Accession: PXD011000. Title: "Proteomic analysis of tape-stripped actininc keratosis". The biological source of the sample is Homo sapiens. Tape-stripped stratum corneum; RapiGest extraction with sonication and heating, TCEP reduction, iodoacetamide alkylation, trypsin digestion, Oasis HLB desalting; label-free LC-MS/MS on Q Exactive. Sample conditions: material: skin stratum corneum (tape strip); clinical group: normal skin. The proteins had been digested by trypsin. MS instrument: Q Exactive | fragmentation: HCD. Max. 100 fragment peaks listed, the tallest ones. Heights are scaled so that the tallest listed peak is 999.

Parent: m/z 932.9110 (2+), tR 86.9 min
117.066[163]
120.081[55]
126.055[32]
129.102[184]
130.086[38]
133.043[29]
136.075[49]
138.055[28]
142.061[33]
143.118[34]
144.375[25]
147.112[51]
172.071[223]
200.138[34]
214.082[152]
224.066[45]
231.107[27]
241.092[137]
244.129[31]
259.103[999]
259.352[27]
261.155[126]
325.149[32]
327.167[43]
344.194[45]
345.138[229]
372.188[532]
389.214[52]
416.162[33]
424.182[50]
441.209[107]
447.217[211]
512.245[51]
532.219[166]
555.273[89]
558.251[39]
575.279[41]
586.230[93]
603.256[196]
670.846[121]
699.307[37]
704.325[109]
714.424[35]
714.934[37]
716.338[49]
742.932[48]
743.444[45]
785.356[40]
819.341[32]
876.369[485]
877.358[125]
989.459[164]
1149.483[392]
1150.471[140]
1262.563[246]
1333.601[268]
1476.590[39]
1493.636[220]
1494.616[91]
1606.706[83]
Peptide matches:
* [Carbamidomethyl]-SNLC[Carbamidomethyl]ALC[Carbamidomethyl]IGDEQGENK, favoured
Precursor neutral mass: 1863.807 Da
Labelled peaks: y1 (147.112), y2 (261.155), y4 (447.217), y5 (575.279), y6 (704.325), y7 (819.341), y10 (1149.483), y11 (1262.563), y12 (1333.601), y13 (1493.636), y14 (1606.706), b2 (259.103), b3 (372.188), b4 (532.219), b5 (603.256), b6 (716.338), b7 (876.369), b8 (989.459), y1-H2O (129.102), y1-NH3 (130.086), y2-NH3 (244.129), y5-NH3 (558.251), b2-H2O (241.092), b5-NH3 (586.230), b6-NH3 (699.307), a1 (117.066), a2 (231.107), a3 (344.194), imm(C(cam)) (133.043)